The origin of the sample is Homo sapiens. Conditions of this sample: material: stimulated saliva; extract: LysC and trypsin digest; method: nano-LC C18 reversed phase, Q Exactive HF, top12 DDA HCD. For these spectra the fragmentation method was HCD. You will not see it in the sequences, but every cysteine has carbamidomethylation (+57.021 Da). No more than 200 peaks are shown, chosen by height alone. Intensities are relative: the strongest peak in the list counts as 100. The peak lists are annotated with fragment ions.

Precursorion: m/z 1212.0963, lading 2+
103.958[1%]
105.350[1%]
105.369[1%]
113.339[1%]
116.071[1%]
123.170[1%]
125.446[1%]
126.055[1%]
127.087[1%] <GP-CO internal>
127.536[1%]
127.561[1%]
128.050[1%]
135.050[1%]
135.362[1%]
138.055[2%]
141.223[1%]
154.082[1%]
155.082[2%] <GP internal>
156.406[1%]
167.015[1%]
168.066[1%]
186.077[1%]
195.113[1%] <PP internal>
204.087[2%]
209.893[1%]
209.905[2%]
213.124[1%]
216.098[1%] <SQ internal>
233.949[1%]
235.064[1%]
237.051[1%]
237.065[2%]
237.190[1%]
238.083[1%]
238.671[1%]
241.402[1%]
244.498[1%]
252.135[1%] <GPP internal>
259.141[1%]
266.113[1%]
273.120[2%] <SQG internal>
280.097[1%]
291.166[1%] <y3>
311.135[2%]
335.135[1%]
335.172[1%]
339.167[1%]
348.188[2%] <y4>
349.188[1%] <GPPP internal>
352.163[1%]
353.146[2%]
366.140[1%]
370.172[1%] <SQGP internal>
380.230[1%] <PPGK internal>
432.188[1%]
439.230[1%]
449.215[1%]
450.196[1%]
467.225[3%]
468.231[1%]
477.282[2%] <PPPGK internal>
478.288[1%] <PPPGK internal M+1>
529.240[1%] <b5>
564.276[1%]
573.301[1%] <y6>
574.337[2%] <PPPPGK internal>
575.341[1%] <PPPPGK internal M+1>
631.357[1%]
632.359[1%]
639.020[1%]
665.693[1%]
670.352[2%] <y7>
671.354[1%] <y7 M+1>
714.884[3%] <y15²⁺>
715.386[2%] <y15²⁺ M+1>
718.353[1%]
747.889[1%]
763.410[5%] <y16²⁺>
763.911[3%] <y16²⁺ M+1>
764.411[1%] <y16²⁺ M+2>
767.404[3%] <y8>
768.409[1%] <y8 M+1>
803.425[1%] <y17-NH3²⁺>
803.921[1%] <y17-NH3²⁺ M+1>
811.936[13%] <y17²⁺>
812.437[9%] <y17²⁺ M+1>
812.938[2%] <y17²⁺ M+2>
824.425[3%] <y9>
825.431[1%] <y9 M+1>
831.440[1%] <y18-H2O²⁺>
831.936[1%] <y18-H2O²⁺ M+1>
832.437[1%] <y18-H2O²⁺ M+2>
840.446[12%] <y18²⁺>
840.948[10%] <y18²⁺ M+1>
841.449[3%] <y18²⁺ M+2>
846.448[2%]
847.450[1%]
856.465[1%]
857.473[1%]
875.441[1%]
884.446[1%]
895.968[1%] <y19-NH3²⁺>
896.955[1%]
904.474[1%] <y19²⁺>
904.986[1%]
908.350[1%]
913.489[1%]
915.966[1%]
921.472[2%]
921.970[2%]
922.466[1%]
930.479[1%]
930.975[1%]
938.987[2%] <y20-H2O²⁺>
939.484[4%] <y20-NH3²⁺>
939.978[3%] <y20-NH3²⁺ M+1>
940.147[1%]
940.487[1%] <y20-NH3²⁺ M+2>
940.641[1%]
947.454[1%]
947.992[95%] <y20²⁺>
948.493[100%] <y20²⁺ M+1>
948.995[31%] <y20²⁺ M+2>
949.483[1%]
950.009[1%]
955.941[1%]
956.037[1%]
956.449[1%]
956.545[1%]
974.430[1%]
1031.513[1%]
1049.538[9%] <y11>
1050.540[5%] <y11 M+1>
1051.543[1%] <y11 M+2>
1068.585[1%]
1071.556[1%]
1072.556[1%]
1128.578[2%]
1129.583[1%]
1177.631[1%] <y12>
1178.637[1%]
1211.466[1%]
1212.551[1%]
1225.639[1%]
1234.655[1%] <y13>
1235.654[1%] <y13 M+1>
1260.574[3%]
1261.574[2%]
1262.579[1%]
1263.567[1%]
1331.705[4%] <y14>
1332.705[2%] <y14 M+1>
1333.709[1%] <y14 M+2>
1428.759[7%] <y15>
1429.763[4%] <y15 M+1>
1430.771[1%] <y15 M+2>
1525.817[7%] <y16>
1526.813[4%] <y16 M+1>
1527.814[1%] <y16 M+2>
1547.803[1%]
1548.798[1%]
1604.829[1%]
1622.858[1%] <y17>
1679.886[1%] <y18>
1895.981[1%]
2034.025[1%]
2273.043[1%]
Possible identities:
- [Carbamyl]-QGGN[Deamidated]KSQGPPPPGKPQGPPPQGGSK, probability 30%
- [Carbamyl]-QGGNKSQ[Deamidated]GPPPPGKPQGPPPQGGSK, probability 25%
- [Carbamyl]-QGGNKSQGPPPPGKPQGPPPQGGSK with an M+1 precursor, probability 20%
- [Carbamyl]-Q[Deamidated]GGNKSQGPPPPGKPQGPPPQGGSK, probability 15%